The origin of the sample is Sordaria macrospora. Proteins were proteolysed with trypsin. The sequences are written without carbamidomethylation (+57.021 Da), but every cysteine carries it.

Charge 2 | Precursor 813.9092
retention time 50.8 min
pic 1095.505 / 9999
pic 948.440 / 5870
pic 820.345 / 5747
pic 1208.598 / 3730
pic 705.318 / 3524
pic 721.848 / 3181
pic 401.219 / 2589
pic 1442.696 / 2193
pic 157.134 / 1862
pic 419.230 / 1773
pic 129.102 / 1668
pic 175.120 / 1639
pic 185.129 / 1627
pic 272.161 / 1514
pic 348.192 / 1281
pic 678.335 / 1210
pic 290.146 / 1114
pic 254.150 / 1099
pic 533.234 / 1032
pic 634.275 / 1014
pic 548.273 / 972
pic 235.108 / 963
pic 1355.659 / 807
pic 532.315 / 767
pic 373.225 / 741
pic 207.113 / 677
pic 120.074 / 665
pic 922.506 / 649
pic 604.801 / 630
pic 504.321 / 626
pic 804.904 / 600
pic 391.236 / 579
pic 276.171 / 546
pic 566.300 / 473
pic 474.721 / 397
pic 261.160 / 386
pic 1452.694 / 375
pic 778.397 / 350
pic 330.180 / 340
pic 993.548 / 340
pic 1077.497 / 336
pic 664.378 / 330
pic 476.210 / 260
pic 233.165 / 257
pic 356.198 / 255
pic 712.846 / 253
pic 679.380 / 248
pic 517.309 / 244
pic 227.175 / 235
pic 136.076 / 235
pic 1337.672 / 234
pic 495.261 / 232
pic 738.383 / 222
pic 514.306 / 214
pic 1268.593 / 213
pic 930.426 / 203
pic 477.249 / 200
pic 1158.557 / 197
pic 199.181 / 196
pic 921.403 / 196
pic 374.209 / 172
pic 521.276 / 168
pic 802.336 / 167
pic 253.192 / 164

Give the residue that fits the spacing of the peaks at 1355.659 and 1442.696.
Delta = 87.037; match: serine (S) (residue mass 87.032).

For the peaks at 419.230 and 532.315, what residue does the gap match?
The step is 113.085; leucine or isoleucine (L/I) has residue mass 113.084 and matches it.

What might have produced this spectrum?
{"AISFLFKDATGGEDR": "99%"}

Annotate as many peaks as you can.
1095.505 y10, 948.440 y9, 820.345 y8, 1208.598 y11, 705.318 y7, 721.848 y13²⁺, 401.219 b4-H2O, 1442.696 y13, 157.134 a2, 419.230 b4, 175.120 y1, 185.129 b2, 272.161 b3, 348.192 int. ISF, 678.335 y12²⁺, 290.146 y2, 254.150 b3-H2O, 533.234 y5, 634.275 y6, 235.108 int. SF, 1355.659 y12, 532.315 b5, 207.113 int. SF-CO, 922.506 b8, 604.801 y11²⁺, 504.321 a5, 804.904 p-H2O²⁺, 391.236 a4, 276.171 int. FK, 474.721 y9²⁺, 261.160 int. FL, 1452.694 b14, 778.397 y14²⁺, 330.180 int. ISF-H2O, 993.548 b9, 1077.497 y10-H2O, 476.210 y4, 233.165 int. FL-CO, 712.846 y13-H2O²⁺, 679.380 b6, 1337.672 b13, 495.261 int. SFLF, 514.306 b5-H2O, 930.426 y9-H2O, 802.336 y8-H2O